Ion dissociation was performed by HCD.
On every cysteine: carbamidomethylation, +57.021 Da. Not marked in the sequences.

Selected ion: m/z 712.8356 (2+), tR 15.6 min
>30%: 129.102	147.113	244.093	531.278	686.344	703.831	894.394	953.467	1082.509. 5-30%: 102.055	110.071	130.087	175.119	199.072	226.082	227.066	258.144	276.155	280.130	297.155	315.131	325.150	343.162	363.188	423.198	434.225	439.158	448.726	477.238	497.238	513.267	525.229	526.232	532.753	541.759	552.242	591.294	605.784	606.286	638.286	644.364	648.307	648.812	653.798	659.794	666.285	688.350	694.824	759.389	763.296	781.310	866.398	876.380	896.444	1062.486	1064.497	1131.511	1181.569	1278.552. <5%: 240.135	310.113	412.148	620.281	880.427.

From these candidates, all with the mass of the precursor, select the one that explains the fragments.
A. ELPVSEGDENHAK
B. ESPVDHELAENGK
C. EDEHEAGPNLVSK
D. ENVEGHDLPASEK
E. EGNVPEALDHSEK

Answer: D

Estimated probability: 99%
Assignments: 102.055 -> a1, 110.071 -> immonium H, 129.102 -> y1-H2O, 130.087 -> y1-NH3, 147.113 -> y1, 226.082 -> b2-H2O, 227.066 -> b2-NH3, 244.093 -> b2, 258.144 -> y2-H2O, 276.155 -> y2, 310.113 -> GHD internal, 325.150 -> b3-H2O, 343.162 -> b3, 363.188 -> y3, 423.198 -> VEGH internal, 434.225 -> y4, 439.158 -> EGHD internal, 448.726 -> y8²⁺, 477.238 -> y9²⁺, 513.267 -> y5-H2O, 531.278 -> y5, 532.753 -> y10-H2O²⁺, 541.759 -> y10²⁺, 591.294 -> y11²⁺, 638.286 -> a6, 644.364 -> y6, 666.285 -> b6, 703.831 -> parent-H2O²⁺, 759.389 -> y7, 763.296 -> b7-H2O, 781.310 -> b7, 866.398 -> a8, 876.380 -> b8-H2O, 894.394 -> b8, 896.444 -> y8, 953.467 -> y9, 1062.486 -> b10, 1064.497 -> y10-H2O, 1082.509 -> y10, 1131.511 -> b11-H2O, 1181.569 -> y11, 1278.552 -> b12